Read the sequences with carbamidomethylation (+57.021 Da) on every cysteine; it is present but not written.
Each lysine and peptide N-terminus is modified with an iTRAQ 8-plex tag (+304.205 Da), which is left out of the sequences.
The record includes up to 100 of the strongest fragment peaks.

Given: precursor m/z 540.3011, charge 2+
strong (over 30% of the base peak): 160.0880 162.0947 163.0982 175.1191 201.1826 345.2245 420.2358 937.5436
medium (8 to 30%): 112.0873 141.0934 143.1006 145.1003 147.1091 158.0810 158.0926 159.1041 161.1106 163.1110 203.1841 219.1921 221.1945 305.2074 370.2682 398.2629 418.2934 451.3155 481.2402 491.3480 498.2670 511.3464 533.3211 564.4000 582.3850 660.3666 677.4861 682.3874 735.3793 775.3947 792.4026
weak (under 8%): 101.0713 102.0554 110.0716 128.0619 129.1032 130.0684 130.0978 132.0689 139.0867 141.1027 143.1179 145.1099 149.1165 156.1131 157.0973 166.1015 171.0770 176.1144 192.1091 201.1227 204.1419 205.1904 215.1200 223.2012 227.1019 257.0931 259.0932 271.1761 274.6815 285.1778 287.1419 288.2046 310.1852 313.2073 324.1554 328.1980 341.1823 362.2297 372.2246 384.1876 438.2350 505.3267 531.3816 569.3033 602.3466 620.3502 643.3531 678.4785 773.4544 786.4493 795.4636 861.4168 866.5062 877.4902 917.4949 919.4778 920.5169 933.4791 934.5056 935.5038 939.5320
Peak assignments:
175.1191: y1
288.2046: y2
345.2245: y3
660.3666: y6
420.2358: b1
533.3211: b2
620.3502: b3
735.3793: b4
792.4026: b5
158.0926: y1-NH3
271.1761: y2-NH3
328.1980: y3-NH3
602.3466: b3-H2O
505.3267: a2
112.0873: immonium R-NH3
What it could be:
- DLSDGLR, high, 99%
Molecular formula: C38[13C]7H78N13[15N]O16 | Error: -4.5 ppm | Intensity explained: 23% | Bond coverage: 6 of 6 | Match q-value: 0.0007 | Order not fixed by the main ion series: none

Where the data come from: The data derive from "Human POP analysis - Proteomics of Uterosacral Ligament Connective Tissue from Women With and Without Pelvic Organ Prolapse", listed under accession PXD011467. The sample derives from Homo sapiens. The protein sample was treated with trypsin for digestion. These spectra were measured on Q Exactive.